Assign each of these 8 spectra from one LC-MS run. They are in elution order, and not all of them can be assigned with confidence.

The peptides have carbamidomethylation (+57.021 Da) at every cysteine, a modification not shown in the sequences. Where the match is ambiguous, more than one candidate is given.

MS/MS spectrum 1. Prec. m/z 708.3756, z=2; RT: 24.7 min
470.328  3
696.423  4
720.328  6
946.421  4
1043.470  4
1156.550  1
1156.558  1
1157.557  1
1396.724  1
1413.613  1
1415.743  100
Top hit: AFTERDPEPIIK
Confidence in the match: 45%
Other candidates: AFTERDPEPILK (prob. 45%)
Labelled peaks under the best match: 470.328 y4+, 696.423 y6+, 720.328 b6+, 946.421 b8+, 1043.470 b9+, 1156.558 b10+, 1415.743 precursor+, 1157.557 b10+ iso1

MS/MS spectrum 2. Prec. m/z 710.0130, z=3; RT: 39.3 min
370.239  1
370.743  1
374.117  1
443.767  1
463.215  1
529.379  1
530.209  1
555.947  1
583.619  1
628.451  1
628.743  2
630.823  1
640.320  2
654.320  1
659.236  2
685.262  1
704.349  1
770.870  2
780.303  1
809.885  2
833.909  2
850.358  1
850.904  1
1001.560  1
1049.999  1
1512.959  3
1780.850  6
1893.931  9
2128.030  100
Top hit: AYLDKDYEEDEEVKIIR
Confidence in the match: 90%
Formula: C94H146N22O34 | Error: -9.4 ppm
Labelled peaks: 529.379 y4+, 628.451 y5+, 443.767 y7++, 1001.560 y8+, 1780.850 y14+, 1893.931 y15+, 463.215 b4+, 370.239 y6-H2O++, 704.349 precursor-NH3+++, 2128.030 precursor+

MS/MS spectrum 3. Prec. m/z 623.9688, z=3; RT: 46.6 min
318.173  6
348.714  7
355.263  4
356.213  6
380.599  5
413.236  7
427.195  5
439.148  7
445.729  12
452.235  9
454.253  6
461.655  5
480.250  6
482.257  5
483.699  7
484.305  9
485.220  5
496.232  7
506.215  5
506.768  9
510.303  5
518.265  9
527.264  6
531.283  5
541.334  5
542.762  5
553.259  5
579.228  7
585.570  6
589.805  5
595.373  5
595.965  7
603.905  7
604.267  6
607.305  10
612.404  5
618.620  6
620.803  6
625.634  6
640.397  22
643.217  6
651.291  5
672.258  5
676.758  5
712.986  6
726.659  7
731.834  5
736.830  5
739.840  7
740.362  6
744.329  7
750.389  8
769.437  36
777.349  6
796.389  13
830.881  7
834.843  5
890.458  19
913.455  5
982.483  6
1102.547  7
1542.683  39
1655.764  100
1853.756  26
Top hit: TIIASLHEFNPM[+15.9949]MGHR
Confidence in the match: 45%
Other candidates: TIIASLHEFNPMM[+15.9949]GHR (prob. 35%)
Labelled peaks under the best match: 744.329 y6+, 1542.683 y13+, 1655.764 y14+, 506.768 b9++, 527.264 internal LHEF

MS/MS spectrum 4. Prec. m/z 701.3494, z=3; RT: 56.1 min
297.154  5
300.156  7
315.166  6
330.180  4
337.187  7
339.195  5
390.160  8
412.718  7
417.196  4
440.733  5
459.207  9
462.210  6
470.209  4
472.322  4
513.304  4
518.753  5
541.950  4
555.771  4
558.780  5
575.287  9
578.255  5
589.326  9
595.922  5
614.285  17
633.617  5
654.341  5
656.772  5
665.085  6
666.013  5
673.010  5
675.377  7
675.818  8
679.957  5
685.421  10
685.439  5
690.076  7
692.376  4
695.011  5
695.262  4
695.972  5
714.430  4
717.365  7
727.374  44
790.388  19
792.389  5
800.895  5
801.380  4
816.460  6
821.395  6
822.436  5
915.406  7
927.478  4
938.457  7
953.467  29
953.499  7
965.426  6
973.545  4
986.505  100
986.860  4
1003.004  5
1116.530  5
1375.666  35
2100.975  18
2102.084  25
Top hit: HLEAYIPEYPVGTADDIAK
Confidence in the match: 90%
Formula: C96H144N22O31 | Error: -5.0 ppm
Labelled peaks: 790.388 y8+, 986.505 y10+, 575.287 y11++, 1375.666 y13+, 614.285 b5+, 727.374 b6+, 412.718 b7++, 953.467 b8+, 1116.530 b9+, 300.156 internal DIA

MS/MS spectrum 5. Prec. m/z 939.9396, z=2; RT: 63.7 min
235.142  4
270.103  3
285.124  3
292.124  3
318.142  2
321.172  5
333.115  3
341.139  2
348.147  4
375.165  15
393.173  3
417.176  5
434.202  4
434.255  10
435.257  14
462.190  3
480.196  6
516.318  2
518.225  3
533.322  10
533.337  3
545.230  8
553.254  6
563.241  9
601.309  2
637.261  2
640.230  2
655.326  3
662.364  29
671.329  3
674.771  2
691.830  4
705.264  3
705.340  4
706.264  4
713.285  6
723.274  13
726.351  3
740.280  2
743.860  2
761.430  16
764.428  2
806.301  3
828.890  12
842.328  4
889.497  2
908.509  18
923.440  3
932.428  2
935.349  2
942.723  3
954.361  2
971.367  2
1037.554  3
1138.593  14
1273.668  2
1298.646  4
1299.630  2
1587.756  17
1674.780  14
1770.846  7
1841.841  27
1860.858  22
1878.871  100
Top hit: GFSTSTCTEFVEVLSSK
Confidence in the match: 99%
Formula: C81H127N19O30S | Error: -3.7 ppm
Labelled peaks: 321.172 y3+, 434.255 y4+, 533.337 y5+, 662.364 y6+, 761.430 y7+, 908.509 y8+, 1037.554 y9+, 1138.593 y10+, 1298.646 y11+, 743.860 y13++, 1587.756 y14+, 1674.780 y15+, 292.124 b3+, 393.173 b4+, 842.328 b8+, 971.367 b9+, 691.830 y12-NH3++, 828.890 y15-H2O++, 375.165 b4-H2O+, 462.190 b5-H2O+, 563.241 b6-H2O+, 723.274 b7-H2O+, 1878.871 precursor+

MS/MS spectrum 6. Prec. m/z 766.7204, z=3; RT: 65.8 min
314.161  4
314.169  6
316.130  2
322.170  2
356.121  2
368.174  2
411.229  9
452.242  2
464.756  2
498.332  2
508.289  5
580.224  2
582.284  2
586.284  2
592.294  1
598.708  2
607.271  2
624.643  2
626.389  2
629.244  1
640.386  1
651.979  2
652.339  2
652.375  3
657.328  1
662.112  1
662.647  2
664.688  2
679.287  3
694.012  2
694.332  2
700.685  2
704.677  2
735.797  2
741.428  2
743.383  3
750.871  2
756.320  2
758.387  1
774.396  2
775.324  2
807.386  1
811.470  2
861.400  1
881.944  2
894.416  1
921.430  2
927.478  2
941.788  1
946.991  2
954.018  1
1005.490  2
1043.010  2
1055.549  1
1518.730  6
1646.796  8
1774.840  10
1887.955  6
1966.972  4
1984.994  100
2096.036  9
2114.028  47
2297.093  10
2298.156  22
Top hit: AIEPLQQDICDLKEEVNGVK
Confidence in the match: 90%
Formula: C98H164N26O35S | Error: -7.8 ppm
Labelled peaks: 774.396 y7+, 508.289 y9++, 1518.730 y13+, 1646.796 y14+, 1774.840 y15+, 1887.955 y16+, 1984.994 y17+, 2114.028 y18+, 314.169 b3+, 750.871 y13-H2O++, 1966.972 y17-H2O+, 2096.036 y18-H2O+, 2298.156 precursor+, 582.284 internal PLQQD

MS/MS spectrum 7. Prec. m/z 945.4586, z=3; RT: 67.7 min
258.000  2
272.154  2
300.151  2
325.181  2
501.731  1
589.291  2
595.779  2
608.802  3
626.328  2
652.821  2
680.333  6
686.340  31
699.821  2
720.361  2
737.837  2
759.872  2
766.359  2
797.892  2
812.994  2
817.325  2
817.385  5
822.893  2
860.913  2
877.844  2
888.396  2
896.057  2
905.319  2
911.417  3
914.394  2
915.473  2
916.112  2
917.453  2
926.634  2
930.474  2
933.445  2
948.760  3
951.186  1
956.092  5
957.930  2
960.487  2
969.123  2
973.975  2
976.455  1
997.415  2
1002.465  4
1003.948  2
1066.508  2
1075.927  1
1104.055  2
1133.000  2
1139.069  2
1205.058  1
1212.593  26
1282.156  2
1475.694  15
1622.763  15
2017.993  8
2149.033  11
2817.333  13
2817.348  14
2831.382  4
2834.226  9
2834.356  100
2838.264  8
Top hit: TGLTADCTKLEIGDFPINAMPGQEQK
Confidence in the match: 90%
Formula: C121H196N32O42S2 | Error: -3.1 ppm
Labelled peaks: 589.291 y5+, 686.340 y6+, 817.385 y7+, 1002.465 y9+, 501.731 y9++, 1212.593 y11+, 680.333 y12++, 737.837 y13++, 766.359 y14++, 822.893 y15++, 272.154 b3+, 595.779 b11++, 1475.694 b14+, 1622.763 b15+, 973.975 b18++, 2017.993 b19+, 2149.033 b20+, 1066.508 b20-NH3++, 2834.356 precursor+, 300.151 internal EIG

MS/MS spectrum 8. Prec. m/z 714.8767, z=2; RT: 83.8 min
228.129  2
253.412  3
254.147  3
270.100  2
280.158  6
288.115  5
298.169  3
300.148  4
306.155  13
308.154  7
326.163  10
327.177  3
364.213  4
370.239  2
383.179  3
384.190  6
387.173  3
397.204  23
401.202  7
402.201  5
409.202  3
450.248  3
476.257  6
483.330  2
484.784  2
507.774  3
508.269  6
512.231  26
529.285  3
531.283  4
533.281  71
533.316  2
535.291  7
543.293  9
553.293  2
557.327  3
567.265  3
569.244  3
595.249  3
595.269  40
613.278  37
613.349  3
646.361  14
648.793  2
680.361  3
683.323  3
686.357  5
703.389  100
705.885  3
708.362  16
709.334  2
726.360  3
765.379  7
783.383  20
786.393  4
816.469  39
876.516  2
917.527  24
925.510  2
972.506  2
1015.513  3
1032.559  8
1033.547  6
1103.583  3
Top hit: [-17.0265]-QTIADTLGIGGIMR
Confidence in the match: 99%
Formula: C61H105N17O20S | Error: -3.8 ppm
Labelled peaks: 306.155 y2+, 476.257 y4+, 533.281 y5+, 646.361 y6+, 703.389 y7+, 816.469 y8+, 917.527 y9+, 1032.559 y10+, 1103.583 y11+, 326.163 b3+, 397.204 b4+, 512.231 b5+, 613.278 b6+, 726.360 b7+, 783.383 b8+, 686.357 y7-NH3+, 450.248 y9-H2O++, 1015.513 y10-NH3+, 507.774 y10-H2O++, 508.269 y10-NH3++, 543.293 y11-H2O++, 308.154 b3-H2O+, 595.269 b6-H2O+, 708.362 b7-H2O+, 709.334 b7-NH3+, 765.379 b8-H2O+, 298.169 a3+, 288.115 internal ADT, 401.202 internal TIAD

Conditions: Protein digestion was performed with trypsin.